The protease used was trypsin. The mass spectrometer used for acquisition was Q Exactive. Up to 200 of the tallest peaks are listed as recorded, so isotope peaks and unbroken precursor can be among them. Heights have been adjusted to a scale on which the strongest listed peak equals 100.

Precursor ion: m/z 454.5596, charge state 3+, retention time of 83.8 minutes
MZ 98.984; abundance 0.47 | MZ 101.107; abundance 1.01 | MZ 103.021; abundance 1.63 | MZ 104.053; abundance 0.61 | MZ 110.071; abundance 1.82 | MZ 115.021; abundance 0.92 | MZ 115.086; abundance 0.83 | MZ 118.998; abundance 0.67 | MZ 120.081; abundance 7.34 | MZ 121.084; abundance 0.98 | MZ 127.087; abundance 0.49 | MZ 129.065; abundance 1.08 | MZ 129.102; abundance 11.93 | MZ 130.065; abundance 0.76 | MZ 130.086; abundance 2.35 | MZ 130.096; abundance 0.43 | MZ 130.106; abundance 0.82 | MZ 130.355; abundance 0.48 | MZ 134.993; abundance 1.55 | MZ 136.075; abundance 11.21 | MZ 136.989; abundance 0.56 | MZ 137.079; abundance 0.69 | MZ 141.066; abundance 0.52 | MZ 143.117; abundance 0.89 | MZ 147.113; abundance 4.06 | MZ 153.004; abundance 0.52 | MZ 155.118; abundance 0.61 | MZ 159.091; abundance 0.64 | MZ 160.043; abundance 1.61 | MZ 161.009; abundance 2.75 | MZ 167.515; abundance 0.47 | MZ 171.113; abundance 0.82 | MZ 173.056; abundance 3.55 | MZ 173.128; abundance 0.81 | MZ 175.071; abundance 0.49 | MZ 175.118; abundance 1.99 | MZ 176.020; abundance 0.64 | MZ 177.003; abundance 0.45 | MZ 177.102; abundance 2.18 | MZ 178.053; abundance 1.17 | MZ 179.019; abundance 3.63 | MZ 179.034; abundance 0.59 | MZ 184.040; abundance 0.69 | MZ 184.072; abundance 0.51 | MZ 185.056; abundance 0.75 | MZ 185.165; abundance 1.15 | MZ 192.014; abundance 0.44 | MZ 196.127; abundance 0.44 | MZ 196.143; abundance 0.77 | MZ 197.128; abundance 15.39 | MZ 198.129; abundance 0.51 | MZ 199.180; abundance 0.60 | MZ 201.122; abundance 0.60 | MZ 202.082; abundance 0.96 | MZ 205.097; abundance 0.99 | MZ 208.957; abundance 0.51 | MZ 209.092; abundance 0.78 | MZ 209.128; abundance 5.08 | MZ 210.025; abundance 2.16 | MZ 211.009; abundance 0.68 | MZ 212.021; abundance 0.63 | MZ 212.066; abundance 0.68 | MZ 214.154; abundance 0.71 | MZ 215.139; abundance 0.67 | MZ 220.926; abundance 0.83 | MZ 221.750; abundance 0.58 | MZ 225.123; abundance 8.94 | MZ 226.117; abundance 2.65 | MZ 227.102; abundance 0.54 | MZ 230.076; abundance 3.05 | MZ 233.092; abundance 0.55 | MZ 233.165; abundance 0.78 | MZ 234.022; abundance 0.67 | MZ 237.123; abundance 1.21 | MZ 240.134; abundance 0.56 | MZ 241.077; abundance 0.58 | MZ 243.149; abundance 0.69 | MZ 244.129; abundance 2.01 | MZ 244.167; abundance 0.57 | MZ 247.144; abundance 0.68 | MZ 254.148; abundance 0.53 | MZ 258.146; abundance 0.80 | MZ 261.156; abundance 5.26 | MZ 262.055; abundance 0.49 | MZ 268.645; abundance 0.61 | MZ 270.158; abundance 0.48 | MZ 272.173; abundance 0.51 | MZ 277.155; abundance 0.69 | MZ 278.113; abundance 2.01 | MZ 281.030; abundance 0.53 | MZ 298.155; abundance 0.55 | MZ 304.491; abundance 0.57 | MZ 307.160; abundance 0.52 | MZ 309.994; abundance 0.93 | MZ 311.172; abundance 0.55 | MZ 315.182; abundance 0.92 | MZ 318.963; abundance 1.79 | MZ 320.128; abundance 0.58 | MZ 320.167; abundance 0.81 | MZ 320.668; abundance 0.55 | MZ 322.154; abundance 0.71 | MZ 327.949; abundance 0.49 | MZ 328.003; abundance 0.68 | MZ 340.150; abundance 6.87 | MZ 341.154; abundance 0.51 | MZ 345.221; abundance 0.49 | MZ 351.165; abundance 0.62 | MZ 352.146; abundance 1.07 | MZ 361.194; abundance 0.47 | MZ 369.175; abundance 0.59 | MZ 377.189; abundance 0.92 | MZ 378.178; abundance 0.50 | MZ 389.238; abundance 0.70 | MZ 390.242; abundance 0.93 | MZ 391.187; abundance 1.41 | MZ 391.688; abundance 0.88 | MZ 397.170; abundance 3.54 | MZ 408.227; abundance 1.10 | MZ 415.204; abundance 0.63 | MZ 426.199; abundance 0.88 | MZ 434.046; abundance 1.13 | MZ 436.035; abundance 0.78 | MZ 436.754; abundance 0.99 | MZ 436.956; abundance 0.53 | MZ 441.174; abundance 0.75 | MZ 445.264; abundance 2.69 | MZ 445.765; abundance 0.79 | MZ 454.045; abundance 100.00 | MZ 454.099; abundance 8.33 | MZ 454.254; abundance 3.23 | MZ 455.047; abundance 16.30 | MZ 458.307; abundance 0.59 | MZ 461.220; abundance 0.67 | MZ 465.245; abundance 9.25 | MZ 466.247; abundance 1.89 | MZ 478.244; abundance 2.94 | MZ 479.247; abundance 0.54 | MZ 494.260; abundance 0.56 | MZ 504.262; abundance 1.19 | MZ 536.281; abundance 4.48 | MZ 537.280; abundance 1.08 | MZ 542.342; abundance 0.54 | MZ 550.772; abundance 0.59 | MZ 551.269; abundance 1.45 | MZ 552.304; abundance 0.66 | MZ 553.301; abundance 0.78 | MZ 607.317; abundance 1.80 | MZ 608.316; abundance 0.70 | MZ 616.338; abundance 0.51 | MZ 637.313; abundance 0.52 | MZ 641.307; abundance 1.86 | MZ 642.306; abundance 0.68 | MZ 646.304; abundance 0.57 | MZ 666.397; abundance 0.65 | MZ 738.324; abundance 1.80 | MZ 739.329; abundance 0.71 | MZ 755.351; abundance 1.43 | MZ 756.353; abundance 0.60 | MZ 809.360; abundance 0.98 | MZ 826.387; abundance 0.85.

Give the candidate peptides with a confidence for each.
KWYYNAAGFNK
Confidence: firm
Other possibilities: none found

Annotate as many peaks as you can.
ion	m/z
a_1	101.107
immonium F	120.081
immonium F isotope	121.084
y_1-H2O	129.102
y_1-NH3	130.086
immonium Y	136.075
immonium Y isotope	137.079
y_1	147.113
immonium W	159.091
y_2-NH3	244.129
y_2	261.156
y_5^2	268.645
b_2-NH3	298.155
b_2	315.182
b_5-H2O^2	369.175
b_5^2	378.178
y_3	408.227
internal YYN	441.174
b_3-NH3	461.220
y_4	465.245
y_4 isotope	466.247
b_3	478.244
b_3 isotope	479.247
y_5	536.281
y_5 isotope	537.280
y_6	607.317
y_6 isotope	608.316
b_4	641.307
b_4 isotope	642.306
b_5-NH3	738.324
b_5-NH3 isotope	739.329
b_5	755.351
b_5 isotope	756.353
b_6-NH3	809.360
b_6	826.387

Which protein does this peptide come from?
Cytochrome b-c1 complex subunit 7 (UQCRB, P14927, Homo sapiens), residues 19 to 29 (other genes whose proteins hold it: 1).